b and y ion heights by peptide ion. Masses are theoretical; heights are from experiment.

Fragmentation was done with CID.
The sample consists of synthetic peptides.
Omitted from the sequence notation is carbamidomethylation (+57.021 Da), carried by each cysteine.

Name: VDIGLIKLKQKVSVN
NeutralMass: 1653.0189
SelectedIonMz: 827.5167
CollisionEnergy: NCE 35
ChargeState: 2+
mass: [328.187, 370.239, 385.208, 418.230, 498.292, 522.332, 546.325, 578.874, 611.376, 618.906, 635.416, 663.927, 668.440, 674.383, 711.956, 720.469, 739.471, 761.490, 777.983, 802.478, 852.555, 915.562, 980.650, 1043.657, 1108.709, 1156.741, 1236.804, 1326.847, 1335.872]
intensity: [1, 2, 4, 2, 11, 1, 7, 5, 12, 6, 2, 7, 28, 7, 34, 71, 6, 100, 5, 12, 13, 11, 7, 17, 5, 6, 8, 1, 6]
annotation: ["b3+", "b7++", "b4+", "y4+", "b5+", "y9++", "y5+", "y10++", "b6+", "b11++", "y11++", "y12++", "b12++", "y6+", "b13++", "y13++", "b7+", "b14++", "y14++", "y7+", "b8+", "y8+", "b9+", "y9+", "b10+", "y10+", "b11+", "y12+", "b12+"]

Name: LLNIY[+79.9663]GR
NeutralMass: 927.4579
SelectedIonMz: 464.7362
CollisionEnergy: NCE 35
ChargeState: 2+
mass: [175.119, 227.175, 232.140, 341.218, 351.652, 408.194, 454.302, 475.170, 588.254, 697.332, 702.297, 815.381]
intensity: [2, 26, 4, 15, 15, 7, 10, 32, 19, 4, 100, 5]
annotation: ["y1+", "b2+", "y2+", "b3+", "y5++", "y6++", "b4+", "y3+", "y4+", "b5+", "y5+", "y6+"]

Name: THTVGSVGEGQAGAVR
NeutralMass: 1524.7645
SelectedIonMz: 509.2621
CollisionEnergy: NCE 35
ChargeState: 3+
mass: [175.119, 237.145, 239.114, 274.187, 292.145, 301.174, 329.685, 340.162, 341.680, 345.224, 370.190, 394.206, 402.246, 422.717, 434.712, 439.230, 463.222, 472.251, 473.283, 496.251, 527.252, 544.278, 562.770, 583.283, 591.281, 593.812, 601.342, 626.799, 644.336, 658.363, 676.334, 682.352, 739.373, 787.406, 844.427, 868.416, 925.437]
intensity: [4, 1, 8, 10, 4, 5, 11, 1, 5, 9, 6, 4, 100, 17, 14, 3, 19, 8, 62, 3, 38, 7, 61, 8, 9, 1, 13, 7, 42, 24, 14, 18, 7, 4, 5, 13, 4]
annotation: ["y1+", "y5++", "b2+", "y2+", "b6++", "y6++", "y7++", "b3+", "b7++", "y3+", "b8++", "y8++", "y4+", "y9++", "b9++", "b4+", "b10++", "y10++", "y5+", "b5+", "b11++", "y12++", "b12++", "b6+", "b13++", "y13++", "y6+", "b14++", "y14++", "y7+", "b15++", "b7+", "b8+", "y8+", "y9+", "b9+", "b10+"]